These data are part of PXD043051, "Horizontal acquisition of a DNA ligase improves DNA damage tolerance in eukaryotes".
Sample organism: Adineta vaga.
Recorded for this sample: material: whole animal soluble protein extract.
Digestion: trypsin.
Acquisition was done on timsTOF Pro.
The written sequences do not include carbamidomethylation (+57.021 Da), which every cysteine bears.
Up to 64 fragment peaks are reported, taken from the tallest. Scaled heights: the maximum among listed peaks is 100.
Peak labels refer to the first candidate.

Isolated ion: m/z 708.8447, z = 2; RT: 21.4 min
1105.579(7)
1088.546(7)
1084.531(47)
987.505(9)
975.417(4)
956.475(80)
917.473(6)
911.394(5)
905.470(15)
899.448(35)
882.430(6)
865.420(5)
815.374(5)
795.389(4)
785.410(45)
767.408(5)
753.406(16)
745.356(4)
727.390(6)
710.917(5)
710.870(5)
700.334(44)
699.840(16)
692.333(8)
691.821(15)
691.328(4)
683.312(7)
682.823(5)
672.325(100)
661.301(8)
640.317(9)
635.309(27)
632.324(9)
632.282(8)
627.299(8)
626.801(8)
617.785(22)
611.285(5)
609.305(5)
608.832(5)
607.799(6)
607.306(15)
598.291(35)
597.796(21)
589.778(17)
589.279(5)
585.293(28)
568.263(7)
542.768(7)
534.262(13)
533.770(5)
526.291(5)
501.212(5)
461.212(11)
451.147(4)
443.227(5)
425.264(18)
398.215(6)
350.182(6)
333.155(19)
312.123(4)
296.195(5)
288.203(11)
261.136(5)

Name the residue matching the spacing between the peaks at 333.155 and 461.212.
The residue matching the gap of 128.057 is glutamine (Q), residue mass 128.059.

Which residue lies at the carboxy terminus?
R, arginine.

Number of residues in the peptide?
Number of residues: 12.

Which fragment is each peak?
ion	m/z
y2 +LR	288.203
y3 +H	425.264
y4 +C	585.293
y5 +S	672.325
y6 +L	785.410
y7 +N	899.448
y8 +G	956.475
y9 +Q	1084.531
y9++	542.768
y11++ +GQ	635.309
b3 +FGQ	333.155
b4 +Q	461.212
b6 +GN	632.282
b7 +L	745.356
y4-NH3	568.263
y6-H2O	767.408
y7-NH3	882.430
y9-H2O++	533.770
y9-NH3++	534.262
y10-H2O++	597.796
y10-NH3++	598.291
y11-NH3++	626.801
b5-NH3	501.212
b8-NH3	815.374
p-H2O++	699.840
p-NH3++	700.334
y11-NH3++ isotope	627.299

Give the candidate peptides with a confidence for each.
{"FGQQGNLSCHLR": "99%"}

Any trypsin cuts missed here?
No missed sites.

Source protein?
C2H2-type domain-containing protein (EDS130_LOCUS16820, A0A814JL38, Adineta ricciae), residues 732 to 743 (shared; other genes: 17).

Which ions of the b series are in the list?
b3, b4, b6 and b7.

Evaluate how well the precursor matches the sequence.
The m/z should be 708.8437 in theory, so the error is +1.4 ppm.